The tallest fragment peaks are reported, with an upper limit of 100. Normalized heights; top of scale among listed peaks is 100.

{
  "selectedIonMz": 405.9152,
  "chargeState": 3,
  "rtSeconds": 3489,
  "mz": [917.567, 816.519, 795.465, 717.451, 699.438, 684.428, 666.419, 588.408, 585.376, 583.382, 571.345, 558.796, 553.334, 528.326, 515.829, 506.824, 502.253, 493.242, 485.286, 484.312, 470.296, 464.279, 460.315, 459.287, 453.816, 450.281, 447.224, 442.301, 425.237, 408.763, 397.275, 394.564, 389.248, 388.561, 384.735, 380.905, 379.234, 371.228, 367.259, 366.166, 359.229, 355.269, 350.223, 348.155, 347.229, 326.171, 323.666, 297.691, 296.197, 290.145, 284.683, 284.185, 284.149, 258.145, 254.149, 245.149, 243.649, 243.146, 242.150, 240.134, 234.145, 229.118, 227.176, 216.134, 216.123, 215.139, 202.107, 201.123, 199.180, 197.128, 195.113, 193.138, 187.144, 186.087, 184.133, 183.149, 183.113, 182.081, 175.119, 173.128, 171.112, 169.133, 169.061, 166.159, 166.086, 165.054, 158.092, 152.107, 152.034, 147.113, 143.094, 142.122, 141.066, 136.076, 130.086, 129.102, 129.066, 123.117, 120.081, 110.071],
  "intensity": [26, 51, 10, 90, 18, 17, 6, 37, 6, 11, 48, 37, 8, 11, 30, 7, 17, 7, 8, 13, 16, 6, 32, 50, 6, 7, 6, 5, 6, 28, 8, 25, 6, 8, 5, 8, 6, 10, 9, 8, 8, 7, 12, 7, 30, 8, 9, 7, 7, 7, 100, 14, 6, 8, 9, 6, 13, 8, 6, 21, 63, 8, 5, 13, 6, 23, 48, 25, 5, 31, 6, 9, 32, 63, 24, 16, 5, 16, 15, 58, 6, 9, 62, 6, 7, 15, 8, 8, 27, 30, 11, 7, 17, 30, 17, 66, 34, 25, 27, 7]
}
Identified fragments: 147.113 is y1; 234.145 is y2; 347.229 is y3; 460.315 is y4; 588.408 is y5; 717.451 is y6; 359.229 is y6(2+); 816.519 is y7; 408.763 is y7(2+); 917.567 is y8; 459.287 is y8(2+); 515.829 is y9(2+); 186.087 is b2; 129.102 is y1-18; 130.086 is y1-17; 216.134 is y2-18; 442.301 is y4-18; 699.438 is y6-18; 350.223 is y6-18(2+); 450.281 is y8-18(2+); 506.824 is y9-18(2+); 571.345 is y10-17(2+); 169.061 is b2-17; 158.092 is a2; 355.269 is int. KLI; 371.228 is int. EKL; 470.296 is int. VEKL; 484.312 is int. EKLI
Likeliest peptide: GQLTVEKLISK (very strong, 99%)
Elemental formula: C54H98N14O17
Calculated monoisotopic mass: 1214.7234 Da
Mass error: +0.3 ppm
Intensity explained: 45%
Bonds covered: 9 of 10
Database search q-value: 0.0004
From protein: Stabilin-1 (STAB1, Q9NY15)
Location: 582-592
Neutral mass: 1214.724 Da

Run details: Sample source (organism): Homo sapiens. Sample details: extract: HLA-I bound peptides (immunoprecipitation). No digest: the peptides were measured without adding a protease. Fragment spectra were generated by HCD and measured on Orbitrap Fusion Lumos.